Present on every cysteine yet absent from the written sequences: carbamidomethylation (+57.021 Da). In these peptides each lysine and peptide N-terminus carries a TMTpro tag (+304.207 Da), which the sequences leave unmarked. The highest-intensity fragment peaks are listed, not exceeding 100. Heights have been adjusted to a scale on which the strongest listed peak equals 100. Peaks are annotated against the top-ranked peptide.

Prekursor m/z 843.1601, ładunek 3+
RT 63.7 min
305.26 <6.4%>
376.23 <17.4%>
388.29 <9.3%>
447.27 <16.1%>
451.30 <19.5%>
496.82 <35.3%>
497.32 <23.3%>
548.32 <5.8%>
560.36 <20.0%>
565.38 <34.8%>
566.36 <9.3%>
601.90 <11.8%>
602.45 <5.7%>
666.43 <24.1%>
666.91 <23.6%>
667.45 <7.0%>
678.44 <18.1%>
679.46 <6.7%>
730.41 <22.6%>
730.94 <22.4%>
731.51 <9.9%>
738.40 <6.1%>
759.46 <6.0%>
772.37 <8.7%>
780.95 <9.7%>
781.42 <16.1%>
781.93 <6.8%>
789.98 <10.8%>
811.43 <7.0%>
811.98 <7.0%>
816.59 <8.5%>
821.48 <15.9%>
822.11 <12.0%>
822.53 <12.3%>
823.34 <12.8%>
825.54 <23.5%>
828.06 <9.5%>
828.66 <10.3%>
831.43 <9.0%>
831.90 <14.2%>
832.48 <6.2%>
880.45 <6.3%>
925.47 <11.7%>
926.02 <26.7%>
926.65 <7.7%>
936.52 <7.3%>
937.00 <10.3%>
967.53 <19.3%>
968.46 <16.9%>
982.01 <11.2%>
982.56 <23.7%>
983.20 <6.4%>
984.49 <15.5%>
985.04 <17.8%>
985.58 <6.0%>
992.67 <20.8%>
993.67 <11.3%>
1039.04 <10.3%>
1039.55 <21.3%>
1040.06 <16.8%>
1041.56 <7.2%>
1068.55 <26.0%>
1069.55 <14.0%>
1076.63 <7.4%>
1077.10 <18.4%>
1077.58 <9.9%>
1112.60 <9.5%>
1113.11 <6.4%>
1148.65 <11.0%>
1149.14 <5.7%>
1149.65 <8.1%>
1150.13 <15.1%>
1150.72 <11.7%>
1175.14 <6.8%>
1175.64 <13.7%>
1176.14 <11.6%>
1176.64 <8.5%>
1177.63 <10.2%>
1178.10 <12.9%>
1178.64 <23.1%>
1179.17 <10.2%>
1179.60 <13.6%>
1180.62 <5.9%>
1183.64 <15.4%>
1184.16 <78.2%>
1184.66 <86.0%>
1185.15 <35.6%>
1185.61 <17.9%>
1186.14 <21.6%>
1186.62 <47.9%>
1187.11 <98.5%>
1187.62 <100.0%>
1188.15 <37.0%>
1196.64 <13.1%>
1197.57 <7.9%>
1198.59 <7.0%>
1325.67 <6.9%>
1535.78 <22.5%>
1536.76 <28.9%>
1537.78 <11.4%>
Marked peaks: 451.30 -> y1, 565.38 -> y2, 678.44 -> y3, 967.53 -> y5, 1068.55 -> y6, 1196.64 -> y7, 1325.67 -> y8, 1535.78 -> y10, 985.04 -> y11++, 1041.56 -> y12++, 1077.10 -> y13++, 376.23 -> b1, 447.27 -> b2, 560.36 -> b3, 992.67 -> b4, 496.82 -> b4++, 601.90 -> b6++, 666.43 -> b7++, 730.41 -> b8++, 780.95 -> b9++, 926.02 -> b11++, 982.56 -> b12++, 1039.55 -> b13++, 548.32 -> y2-NH3, 821.48 -> y4-NH3, 1178.64 -> y7-H2O, 759.46 -> y10-H2O++, 566.36 -> y2 M+1, 679.46 -> y3 M+1, 993.67 -> b4 M+1, 1069.55 -> y6 M+1, 1197.57 -> y7 M+1
Candidate: AAIKPLEQTECLNK
Conf.: 0.99
Alternatives: none close
Mass error: -3.0 ppm
Intensity explained: 32%
Backbone bonds with an ion: 11 of 13
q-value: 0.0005
From protein: Nesprin-2 (SYNE2, Q8WXH0)
Precursor neutral mass: 2526.458 Da
Order taken from the database: P5-L6, E10-C11

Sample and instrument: The sample comes from Homo sapiens. Ramos cells treated with competitors (50 µM, 3 h) then alkyne probes (10 µM, 1 h); lysate click-conjugated to biotin-azide, streptavidin-enriched, on-bead trypsin digest, TMT labelled, fractionated; C18 nanoLC, Orbitrap MS3-based TMT quantification. Sample conditions: strain: Ramos; material: cells; extract: streptavidin enrichment of probe-labelled proteins (protein-directed ABPP); method: TMT multiplex, MS3, Orbitrap; multiplexed conditions: DMSO or competitors FWG-1A, FWG-1B, FWG-2A, FWG-2B (50 µM, 3 h) followed by alkyne probes FWG-3A, FWG-3B, FWG-4A, FWG-4B (10 µM, 1 h); fraction: 08. Proteolytic enzyme: trypsin. MS/MS fragmentation: CID. Expect fragment mass errors of up to 0.5 m/z.